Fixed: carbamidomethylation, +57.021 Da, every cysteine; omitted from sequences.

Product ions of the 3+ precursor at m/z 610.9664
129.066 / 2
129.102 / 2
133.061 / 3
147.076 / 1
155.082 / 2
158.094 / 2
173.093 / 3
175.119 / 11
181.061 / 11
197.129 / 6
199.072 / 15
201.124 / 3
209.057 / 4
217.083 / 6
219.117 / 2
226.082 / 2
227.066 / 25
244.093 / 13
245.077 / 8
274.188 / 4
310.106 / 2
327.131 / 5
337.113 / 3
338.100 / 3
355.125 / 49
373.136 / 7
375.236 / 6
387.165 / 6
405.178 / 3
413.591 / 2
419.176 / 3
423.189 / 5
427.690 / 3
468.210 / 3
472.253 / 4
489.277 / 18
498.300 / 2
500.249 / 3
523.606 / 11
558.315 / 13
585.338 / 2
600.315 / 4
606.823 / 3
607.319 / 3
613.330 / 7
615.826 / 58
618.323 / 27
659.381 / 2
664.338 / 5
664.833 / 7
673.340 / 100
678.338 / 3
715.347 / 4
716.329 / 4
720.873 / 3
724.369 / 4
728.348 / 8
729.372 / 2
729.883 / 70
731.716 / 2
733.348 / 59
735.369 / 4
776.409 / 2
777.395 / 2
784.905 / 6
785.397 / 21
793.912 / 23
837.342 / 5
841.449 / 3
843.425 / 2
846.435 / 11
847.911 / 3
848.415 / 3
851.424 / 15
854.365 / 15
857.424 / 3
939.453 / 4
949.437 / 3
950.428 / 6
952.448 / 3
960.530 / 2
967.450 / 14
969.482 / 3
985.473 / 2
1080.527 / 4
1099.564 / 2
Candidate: EDQLDDRLIDENTVR
Confidence in the match: very high, 99%
Could also be: none
Modified residues: none | Molecular formula: C74H123N23O31 | Theoretical neutral mass: 1829.8755 Da | Precursor error: +1.0 ppm | Share of listed intensity explained: 78% | Bonds covered: 13 of 14 | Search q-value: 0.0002 | Protein: RNA polymerase-associated protein LEO1 (LEO1, P38439) | Location: 204-218 | Protein's organism: Saccharomyces cerevisiae | Neutral mass: 1829.877 Da | Residues whose order the peaks leave open: R7-L8
Annotation: 175.119 y1 | 274.188 y2 | 375.236 y3 | 489.277 y4 | 618.323 y5 | 733.348 y6 | 846.435 y7 | 558.315 y9 2+ | 615.826 y10 2+ | 673.340 y11 2+ | 729.883 y12 2+ | 793.912 y13 2+ | 851.424 y14 2+ | 245.077 b2 | 373.136 b3 | 158.094 y1-NH3 | 472.253 y4-NH3 | 600.315 y5-H2O | 716.329 y6-NH3 | 606.823 y10-H2O 2+ | 607.319 y10-NH3 2+ | 664.338 y11-H2O 2+ | 664.833 y11-NH3 2+ | 720.873 y12-H2O 2+ | 784.905 y13-H2O 2+ | 785.397 y13-NH3 2+ | 227.066 b2-H2O | 355.125 b3-H2O | 468.210 b4-H2O | 854.365 b7-H2O | 427.690 b7-H2O 2+ | 967.450 b8-H2O | 1080.527 b9-H2O | 217.083 a2 | 201.124 TV internal | 244.093 DQ internal | 387.165 DDR internal | 500.249 LDDR internal

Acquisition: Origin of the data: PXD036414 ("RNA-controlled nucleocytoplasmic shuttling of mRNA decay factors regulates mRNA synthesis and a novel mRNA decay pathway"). Sample source (organism): Saccharomyces cerevisiae. FLAG-tagged Xrn1 interactome affinity purified from yeast, separated by SDS-PAGE, in-gel trypsin digestion, LC-MS/MS on Q Exactive. Sample details: treatment: anti-FLAG pull-down (bait Xrn1-FLAG); extract: SDS-PAGE in-gel tryptic digest. Proteolysis: trypsin. The mass spectrometer used was Q Exactive, with HCD as the fragmentation method.